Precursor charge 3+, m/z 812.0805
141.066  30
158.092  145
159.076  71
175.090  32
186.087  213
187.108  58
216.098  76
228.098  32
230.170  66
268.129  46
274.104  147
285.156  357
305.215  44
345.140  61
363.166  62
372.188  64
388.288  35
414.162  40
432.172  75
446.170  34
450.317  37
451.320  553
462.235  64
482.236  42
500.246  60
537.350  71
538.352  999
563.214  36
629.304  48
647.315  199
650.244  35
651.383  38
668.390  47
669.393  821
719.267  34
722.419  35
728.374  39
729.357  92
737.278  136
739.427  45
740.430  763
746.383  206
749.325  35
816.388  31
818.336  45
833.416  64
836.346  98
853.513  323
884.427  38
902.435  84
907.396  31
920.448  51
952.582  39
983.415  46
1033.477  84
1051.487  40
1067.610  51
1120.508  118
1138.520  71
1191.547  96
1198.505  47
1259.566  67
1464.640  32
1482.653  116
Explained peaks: y1 +K[TMTpro] (451.320), y2 +S (538.352), y3 +M (669.393), y4 +A (740.430), y5 +L (853.513), y6 +V (952.582), y7 +D (1067.610), b2 +NA (186.087), b3 +V (285.156), b4 +S (372.188), b5 +Q (500.246), b6 +F (647.315), b7 +V (746.383), b8 +S (833.416), b9 +S (920.448), b10 +M (1051.487), b11 +S (1138.520), b15 (1482.653), y3-H2O (651.383), y4-H2O (722.419), b3-NH3 (268.129), b5-H2O (482.236), b6-H2O (629.304), b7-H2O (728.374), b7-NH3 (729.357), b8-NH3 (816.388), b9-H2O (902.435), b10-H2O (1033.477), b11-H2O (1120.508), b12-H2O (1191.547), b15-H2O (1464.640), a2 (158.092), internal SA-H2O (141.066), internal SA (159.076), internal VS (187.108), internal SQ (216.098), internal SAD (274.104), internal ASAD (345.140), internal SQF (363.166), internal VSQF (462.235), cleaved tag (305.215)
Putative IDs:
1. NAVSQFVSSMSASADVLAMSK[TMTpro] - 99%
Formula: C97[13C]7H173N25[15N]2O35S2
Calculated mass: 2433.2204 Da
Precursor mass error: -0.3 ppm
Explained intensity: 85%
Protein: Cytochrome b-c1 complex subunit Rieske, mitochondrial (Uqcrfs1, P20788)
Residues: 131-151
Protein's organism: Rattus norvegicus
Observed mass: 2433.220 Da

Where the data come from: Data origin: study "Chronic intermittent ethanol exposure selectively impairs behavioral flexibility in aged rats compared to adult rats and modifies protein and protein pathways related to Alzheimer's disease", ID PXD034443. Species: Rattus norvegicus. Sample conditions: material: hippocampus; time: young adult (8 weeks old at start); tmt mix: ethanol gavage and water gavage rats; fraction: 9. Proteins were subjected to digestion with trypsin. MS/MS acquired on Q Exactive HF.